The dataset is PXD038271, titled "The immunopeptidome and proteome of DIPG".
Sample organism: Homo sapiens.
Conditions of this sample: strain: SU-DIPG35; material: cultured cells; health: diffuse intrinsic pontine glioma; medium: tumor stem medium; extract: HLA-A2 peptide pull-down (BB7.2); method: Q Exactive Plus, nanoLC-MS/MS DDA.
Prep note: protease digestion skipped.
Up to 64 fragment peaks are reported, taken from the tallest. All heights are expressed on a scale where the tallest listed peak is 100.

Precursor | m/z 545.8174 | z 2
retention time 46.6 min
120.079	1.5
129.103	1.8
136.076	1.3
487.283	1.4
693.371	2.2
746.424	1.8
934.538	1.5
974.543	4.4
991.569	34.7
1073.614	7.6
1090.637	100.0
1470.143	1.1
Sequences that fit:
1. RLEAYLARV | 0.90
Modifications: none | Formula: C49H83N15O13 | Theoretical neutral mass: 1089.6295 Da | Bond coverage: 3 of 8 | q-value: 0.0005 | Observed mass: 1089.620 Da
Ions assigned:
imm Y 136.08
b8++ 487.28
b6 746.42
y8 934.54
precursor 1090.64